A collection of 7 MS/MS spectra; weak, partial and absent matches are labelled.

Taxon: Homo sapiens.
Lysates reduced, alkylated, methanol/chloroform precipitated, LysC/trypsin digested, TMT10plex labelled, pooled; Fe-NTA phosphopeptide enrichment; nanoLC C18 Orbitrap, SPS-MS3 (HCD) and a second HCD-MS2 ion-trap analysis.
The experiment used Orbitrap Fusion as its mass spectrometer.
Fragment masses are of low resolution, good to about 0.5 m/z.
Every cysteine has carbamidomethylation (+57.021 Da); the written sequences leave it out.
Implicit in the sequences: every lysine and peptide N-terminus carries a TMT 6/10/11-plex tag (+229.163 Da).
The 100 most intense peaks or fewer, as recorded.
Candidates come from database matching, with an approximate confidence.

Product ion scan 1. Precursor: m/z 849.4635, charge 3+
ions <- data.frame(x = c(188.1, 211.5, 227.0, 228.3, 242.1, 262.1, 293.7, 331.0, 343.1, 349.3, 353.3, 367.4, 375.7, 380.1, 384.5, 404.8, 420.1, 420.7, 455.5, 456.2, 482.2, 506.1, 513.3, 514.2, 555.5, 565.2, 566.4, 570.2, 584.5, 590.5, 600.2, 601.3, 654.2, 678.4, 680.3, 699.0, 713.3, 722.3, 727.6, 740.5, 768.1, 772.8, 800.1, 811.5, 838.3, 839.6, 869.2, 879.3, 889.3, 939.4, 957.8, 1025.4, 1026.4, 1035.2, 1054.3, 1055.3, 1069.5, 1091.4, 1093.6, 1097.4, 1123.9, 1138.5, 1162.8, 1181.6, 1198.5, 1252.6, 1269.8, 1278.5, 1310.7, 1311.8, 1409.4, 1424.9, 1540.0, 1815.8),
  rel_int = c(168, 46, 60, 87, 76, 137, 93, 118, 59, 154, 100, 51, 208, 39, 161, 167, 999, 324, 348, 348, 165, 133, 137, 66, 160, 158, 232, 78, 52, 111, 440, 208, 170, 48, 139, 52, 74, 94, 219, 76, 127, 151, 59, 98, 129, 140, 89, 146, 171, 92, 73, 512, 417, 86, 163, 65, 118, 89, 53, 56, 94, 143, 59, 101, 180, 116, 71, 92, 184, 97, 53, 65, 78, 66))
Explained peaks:
| m/z | ion |
|---|---|
| 262.1 | y2+ +SR |
| 600.2 | y5+ +PLQ |
| 713.3 | y6+ +L |
| 800.1 | y7+ +S |
| 1054.3 | y9+ +SS(ph) |
| 584.5 | y10++ +L |
| 343.1 | b1+ +L |
| 456.2 | b2+ +L |
| 513.3 | b3+ +G |
| 349.3 | b5++ +PS |
| 768.1 | b6+ +A |
| 839.6 | b7+ +A |
| 420.1 | b7++ |
| 455.5 | b8++ +A |
| 1025.4 | b9+ +D |
| 1138.5 | b10+ +I |
| 869.2 | y8-H3PO4+ |
| 1069.5 | y10-H3PO4+ |
| 1278.5 | y11-NH3+ |
| 1310.7 | y12-H3PO4+ |
| 1093.6 | y21-H2O++ |
| 1815.8 | b16-H2O+ |
| 740.5 | a6+ |
| 601.3 | y5+ iso1 |
| 1026.4 | b9+ iso1 |
| 1055.3 | y9+ iso1 |
| 1311.8 | y12-H3PO4+ iso1 |
Candidate: LLGPSAAADILQLSS(ph)SLPLQSR 50%; else LLGPSAAADILQLSSS(ph)LPLQSR 25%; else LLGPSAAADILQLS(ph)SSLPLQSR 20%
Localization is not certain.

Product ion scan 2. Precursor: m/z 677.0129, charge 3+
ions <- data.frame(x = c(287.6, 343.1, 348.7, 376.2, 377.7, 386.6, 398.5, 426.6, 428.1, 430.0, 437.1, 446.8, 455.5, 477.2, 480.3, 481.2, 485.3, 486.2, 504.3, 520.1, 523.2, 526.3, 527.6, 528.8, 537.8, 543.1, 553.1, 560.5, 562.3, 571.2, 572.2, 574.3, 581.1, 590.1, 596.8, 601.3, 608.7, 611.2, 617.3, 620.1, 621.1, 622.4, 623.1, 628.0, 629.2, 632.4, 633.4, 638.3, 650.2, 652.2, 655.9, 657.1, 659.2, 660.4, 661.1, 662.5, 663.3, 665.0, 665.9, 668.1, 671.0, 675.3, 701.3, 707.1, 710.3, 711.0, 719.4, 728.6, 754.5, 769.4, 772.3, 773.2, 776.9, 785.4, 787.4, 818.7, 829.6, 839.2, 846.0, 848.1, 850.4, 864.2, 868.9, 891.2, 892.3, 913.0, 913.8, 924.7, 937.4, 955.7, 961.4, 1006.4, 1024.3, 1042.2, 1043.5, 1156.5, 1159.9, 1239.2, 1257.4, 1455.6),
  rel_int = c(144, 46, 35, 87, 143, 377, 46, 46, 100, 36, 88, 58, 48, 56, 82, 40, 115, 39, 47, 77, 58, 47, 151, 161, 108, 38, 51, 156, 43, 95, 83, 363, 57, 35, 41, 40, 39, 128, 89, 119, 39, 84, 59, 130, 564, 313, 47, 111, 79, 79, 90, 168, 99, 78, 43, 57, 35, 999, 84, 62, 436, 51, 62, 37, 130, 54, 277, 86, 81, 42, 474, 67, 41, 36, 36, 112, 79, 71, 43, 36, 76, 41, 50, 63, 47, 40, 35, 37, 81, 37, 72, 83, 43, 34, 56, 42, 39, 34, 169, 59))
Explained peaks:
| m/z | ion |
|---|---|
| 376.2 | y1+ +K |
| 477.2 | y2+ +T |
| 574.3 | y3+ +P |
| 287.6 | y3++ |
| 772.3 | y5+ +PT |
| 386.6 | y5++ |
| 537.8 | y8++ +SNT |
| 1156.5 | b9+ |
| 1257.4 | b10+ +T |
| 629.2 | b10++ |
| 1455.6 | b12+ +PT |
| 728.6 | b12++ |
| 776.9 | b13++ +P |
| 528.8 | y8-H2O++ |
| 652.2 | b4-H2O+ |
| 937.4 | b7-H2O+ |
| 620.1 | b10-H2O++ |
| 719.4 | b12-H2O++ |
| 485.3 | y7-H2O++ or b3-H2O+ |
| 671.0 | p-H2O+++ |
| 773.2 | y5+ iso1 |
Candidate: SVSS(ph)PTSSNTPTPTK 70%; else SVS(ph)SPTSSNTPTPTK 20%; else S(ph)VSSPTSSNTPTPTK 5%
Localization is not certain.

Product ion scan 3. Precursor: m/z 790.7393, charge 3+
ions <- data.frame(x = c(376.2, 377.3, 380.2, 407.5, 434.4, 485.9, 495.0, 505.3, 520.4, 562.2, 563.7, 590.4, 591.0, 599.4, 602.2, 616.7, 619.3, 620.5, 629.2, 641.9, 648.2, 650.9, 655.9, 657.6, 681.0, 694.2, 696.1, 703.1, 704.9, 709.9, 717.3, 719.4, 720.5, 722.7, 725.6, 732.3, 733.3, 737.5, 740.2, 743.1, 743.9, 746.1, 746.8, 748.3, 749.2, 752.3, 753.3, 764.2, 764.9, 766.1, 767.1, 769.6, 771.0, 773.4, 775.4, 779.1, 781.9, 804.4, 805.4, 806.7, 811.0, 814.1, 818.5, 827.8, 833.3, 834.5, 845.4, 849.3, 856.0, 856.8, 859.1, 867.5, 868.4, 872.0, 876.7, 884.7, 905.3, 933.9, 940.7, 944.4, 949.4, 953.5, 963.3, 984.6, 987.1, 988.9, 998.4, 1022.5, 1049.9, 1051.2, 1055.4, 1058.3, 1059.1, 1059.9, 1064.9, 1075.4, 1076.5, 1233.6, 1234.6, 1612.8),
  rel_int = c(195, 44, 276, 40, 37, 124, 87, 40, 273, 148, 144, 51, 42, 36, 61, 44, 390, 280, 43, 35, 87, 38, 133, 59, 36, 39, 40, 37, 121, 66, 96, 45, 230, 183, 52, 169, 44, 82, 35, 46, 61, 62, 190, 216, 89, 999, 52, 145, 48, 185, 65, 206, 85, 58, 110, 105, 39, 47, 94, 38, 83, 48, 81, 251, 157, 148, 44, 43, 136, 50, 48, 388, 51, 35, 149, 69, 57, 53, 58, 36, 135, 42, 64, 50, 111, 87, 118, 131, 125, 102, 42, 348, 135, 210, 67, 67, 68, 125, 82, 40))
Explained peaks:
| m/z | ion |
|---|---|
| 376.2 | y1+ +K |
| 505.3 | y2+ +E |
| 562.2 | y3+ +G |
| 619.3 | y4+ +G |
| 732.3 | y5+ +L |
| 833.3 | y6+ +T |
| 1233.6 | y10+ |
| 380.2 | b5++ |
| 485.9 | b7++ +PN |
| 648.2 | b10++ +S(ph)SA |
| 704.9 | b11++ +L |
| 769.6 | b12++ +E |
| 876.7 | b14++ +TL |
| 998.4 | b17++ +GGE |
| 944.4 | y7-H2O+ |
| 520.4 | b8-H3PO4++ |
| 563.7 | b9-H3PO4++ |
| 599.4 | b10-H3PO4++ |
| 655.9 | b11-H3PO4++ |
| 720.5 | b12-H3PO4++ |
| 771.0 | b13-H3PO4++ |
| 811.0 | b13-H2O++ |
| 867.5 | b14-H2O++ |
| 856.0 | b15-H3PO4++ |
| 949.4 | b17-H3PO4++ |
| 988.9 | b17-H2O++ |
| 377.3 | y1+ iso1 |
| 733.3 | y5+ iso1 |
| 1234.6 | y10+ iso1 |
Candidate: ASQSRPNS(ph)SALETLGGEK 80%; else ASQSRPNSS(ph)ALETLGGEK 15%
Localization is not certain.

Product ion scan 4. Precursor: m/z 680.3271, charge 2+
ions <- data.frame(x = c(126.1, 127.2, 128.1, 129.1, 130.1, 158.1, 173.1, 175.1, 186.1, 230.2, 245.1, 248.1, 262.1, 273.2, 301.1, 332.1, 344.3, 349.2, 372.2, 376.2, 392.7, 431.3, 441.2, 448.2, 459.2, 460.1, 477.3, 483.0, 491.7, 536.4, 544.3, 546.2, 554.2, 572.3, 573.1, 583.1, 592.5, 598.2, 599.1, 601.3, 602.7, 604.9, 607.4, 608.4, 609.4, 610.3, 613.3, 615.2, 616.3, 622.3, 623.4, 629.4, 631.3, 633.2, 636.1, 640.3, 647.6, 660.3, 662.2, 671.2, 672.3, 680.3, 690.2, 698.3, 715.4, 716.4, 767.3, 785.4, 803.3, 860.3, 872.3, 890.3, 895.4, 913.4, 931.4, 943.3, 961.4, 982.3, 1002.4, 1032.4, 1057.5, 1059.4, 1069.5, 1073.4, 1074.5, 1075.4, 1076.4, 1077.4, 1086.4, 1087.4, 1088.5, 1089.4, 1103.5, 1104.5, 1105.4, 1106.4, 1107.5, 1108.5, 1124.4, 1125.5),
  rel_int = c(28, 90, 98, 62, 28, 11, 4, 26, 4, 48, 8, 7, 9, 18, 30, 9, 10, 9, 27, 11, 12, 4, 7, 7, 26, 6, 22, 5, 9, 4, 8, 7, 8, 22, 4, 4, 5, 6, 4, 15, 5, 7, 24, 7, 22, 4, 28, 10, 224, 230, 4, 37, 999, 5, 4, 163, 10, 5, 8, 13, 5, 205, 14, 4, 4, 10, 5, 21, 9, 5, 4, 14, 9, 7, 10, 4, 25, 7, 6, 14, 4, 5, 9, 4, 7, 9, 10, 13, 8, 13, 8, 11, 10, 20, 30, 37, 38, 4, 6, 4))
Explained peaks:
| m/z | ion |
|---|---|
| 175.1 | y1+ +R |
| 477.3 | y4+ +QSS |
| 301.1 | b1+ +A |
| 372.2 | b2+ +A |
| 572.3 | b4+ +SL |
| 629.4 | b5+ +G |
| 961.4 | y10-H3PO4+ |
| 785.4 | b7-H3PO4+ |
| 631.3 | p-H3PO4++ |
Candidate: AASLGSS(ph)QSSR 75%; else AASLGS(ph)SQSSR 10%; else AASLGSSQS(ph)SR 10%; else AASLGSSQSS(ph)R 5%
Localization is not certain.

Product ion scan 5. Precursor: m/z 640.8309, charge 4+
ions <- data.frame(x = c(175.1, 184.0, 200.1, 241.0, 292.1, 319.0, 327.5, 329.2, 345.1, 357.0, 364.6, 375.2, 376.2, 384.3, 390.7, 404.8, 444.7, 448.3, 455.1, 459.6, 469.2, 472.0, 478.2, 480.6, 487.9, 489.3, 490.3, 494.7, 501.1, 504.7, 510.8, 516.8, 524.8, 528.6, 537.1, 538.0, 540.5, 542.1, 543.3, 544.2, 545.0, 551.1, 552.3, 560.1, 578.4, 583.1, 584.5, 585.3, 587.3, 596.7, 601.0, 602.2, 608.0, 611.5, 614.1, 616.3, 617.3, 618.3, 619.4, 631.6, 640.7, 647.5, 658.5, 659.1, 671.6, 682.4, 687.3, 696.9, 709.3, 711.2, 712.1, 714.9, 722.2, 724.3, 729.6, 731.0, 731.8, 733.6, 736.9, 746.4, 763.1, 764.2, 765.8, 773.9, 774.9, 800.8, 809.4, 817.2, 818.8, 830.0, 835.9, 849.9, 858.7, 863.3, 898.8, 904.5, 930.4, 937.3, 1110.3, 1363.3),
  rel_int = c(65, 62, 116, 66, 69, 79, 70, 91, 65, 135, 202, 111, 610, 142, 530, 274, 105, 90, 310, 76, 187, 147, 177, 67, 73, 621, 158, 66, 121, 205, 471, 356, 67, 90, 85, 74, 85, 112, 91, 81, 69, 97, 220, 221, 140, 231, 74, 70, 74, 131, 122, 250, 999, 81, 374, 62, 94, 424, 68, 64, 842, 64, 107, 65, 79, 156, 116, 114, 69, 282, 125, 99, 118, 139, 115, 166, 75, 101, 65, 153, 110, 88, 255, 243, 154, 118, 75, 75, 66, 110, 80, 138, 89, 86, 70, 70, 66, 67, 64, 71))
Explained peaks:
| m/z | ion |
|---|---|
| 376.2 | y1+ +K |
| 489.3 | y2+ +L |
| 618.3 | y3+ +E |
| 746.4 | y4+ +Q |
| 904.5 | y6+ +SA |
| 585.3 | b5+ |
| 809.4 | b7+ +GS(ph) |
| 696.9 | b10++ +PEK |
| 711.2 | b7-H3PO4+ |
| 937.3 | b9-H3PO4+ |
| 469.2 | b9-H3PO4++ |
| 898.8 | b14-H2O++ |
| 490.3 | y2+ iso1 |
| 619.4 | y3+ iso1 |
| 712.1 | b7-H3PO4+ iso1 |
Candidate: LGAGGGS(ph)PEKS(ph)PSAQELK 95%
Residues whose order the peaks leave open: L1-G5, G6-S7, P8-K10, S11-P12, S13-A14

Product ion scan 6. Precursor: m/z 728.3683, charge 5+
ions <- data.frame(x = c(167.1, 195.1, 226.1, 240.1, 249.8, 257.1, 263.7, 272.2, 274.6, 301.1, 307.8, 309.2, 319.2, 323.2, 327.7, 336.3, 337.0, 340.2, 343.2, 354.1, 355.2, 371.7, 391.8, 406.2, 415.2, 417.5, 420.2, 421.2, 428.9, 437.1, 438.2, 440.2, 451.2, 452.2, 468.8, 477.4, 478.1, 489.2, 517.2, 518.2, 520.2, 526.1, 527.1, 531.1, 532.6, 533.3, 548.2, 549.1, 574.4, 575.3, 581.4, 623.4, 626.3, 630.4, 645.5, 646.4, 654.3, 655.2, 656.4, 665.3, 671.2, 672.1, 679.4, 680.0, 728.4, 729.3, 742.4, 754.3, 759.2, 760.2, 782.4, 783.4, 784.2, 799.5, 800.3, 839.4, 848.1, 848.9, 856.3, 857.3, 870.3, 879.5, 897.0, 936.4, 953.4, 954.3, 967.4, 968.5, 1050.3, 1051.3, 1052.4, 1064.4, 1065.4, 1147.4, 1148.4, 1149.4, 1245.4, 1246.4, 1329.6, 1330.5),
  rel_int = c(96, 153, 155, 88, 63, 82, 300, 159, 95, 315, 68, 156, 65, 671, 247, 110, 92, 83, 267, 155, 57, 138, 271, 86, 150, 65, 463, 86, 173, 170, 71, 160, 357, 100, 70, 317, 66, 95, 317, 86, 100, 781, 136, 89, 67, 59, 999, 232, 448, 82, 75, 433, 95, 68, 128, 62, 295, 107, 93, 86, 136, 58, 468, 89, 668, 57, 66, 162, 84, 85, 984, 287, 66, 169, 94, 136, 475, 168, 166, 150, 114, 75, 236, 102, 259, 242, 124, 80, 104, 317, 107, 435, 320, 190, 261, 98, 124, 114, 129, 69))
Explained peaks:
| m/z | ion |
|---|---|
| 343.2 | y3+ +PAR |
| 337.0 | y5++ +YS(ph) |
| 760.2 | y6+ +S |
| 954.3 | y8+ +PP |
| 1051.3 | y9+ +P |
| 1148.4 | y10+ +P |
| 1245.4 | y11+ +P |
| 623.4 | y11++ |
| 897.0 | y16++ |
| 301.1 | b1+ +A |
| 263.7 | b3++ +PQ |
| 654.3 | b4+ +Q |
| 782.4 | b5+ +Q |
| 879.5 | b6+ +P |
| 1329.6 | b10+ |
| 759.2 | y7-H3PO4+ |
| 856.3 | y8-H3PO4+ |
| 953.4 | y9-H3PO4+ |
| 1147.4 | y11-H3PO4+ |
| 799.5 | y15-H3PO4++ |
| 626.3 | a4+ |
| 754.3 | a5+ |
| 526.1 | b3+ or y9++ |
| 848.1 | y16-H3PO4++ or y15++ |
| 783.4 | b5+ iso1 |
| 1052.4 | y9+ iso1 |
| 1149.4 | y10+ iso1 |
| 1246.4 | y11+ iso1 |
| 1330.5 | b10+ iso1 |
Candidate: APQQQPPPQQPPPPQPPPQQPPPPPSYS(ph)PAR 98%
Residues whose order the peaks leave open: P2-Q3, P7-Q10, P11-Q15, P16-Q20, Y27-S28, P29-R31

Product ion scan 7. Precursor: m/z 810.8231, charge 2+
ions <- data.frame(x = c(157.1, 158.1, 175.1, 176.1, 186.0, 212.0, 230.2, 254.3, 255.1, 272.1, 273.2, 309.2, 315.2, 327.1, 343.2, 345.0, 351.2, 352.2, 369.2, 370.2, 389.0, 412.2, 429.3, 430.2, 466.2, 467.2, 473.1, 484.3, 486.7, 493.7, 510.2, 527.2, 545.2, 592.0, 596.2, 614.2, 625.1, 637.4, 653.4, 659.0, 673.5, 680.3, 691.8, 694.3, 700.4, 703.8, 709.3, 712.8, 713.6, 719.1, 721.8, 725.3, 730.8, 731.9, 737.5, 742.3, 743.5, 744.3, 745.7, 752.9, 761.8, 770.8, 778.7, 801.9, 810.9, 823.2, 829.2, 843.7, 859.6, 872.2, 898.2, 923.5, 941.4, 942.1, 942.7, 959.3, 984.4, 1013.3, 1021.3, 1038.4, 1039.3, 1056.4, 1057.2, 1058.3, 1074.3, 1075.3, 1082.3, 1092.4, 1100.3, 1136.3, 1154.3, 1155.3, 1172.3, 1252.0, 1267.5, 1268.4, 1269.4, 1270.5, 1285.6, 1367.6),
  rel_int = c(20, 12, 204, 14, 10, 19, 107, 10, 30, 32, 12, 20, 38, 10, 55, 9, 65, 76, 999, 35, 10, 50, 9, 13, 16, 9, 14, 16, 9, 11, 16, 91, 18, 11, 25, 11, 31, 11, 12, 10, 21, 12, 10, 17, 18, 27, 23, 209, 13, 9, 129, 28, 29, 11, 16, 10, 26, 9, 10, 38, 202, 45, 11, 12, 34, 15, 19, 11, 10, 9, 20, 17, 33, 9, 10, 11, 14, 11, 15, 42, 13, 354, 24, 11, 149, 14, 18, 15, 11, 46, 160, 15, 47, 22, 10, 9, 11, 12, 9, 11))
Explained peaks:
| m/z | ion |
|---|---|
| 175.1 | y1+ +R |
| 272.1 | y2+ +P |
| 369.2 | y3+ +P |
| 343.2 | b1+ +I |
| 625.1 | b3+ +S(ph)D |
| 157.1 | y1-H2O+ |
| 255.1 | y2-NH3+ |
| 351.2 | y3-H2O+ |
| 352.2 | y3-NH3+ |
| 596.2 | y5-NH3+ |
| 412.2 | b2-H3PO4+ |
| 527.2 | b3-H3PO4+ |
| 743.5 | b5-H3PO4+ |
| 1154.3 | b8-H3PO4+ |
| 315.2 | a1+ |
| 761.8 | p-H3PO4++ |
| 370.2 | y3+ iso1 |
| 1155.3 | b8-H3PO4+ iso1 |
Candidate: IS(ph)DSES(ph)EDPPR 65%; else IS(ph)DS(ph)ESEDPPR 30%
Localization is not certain.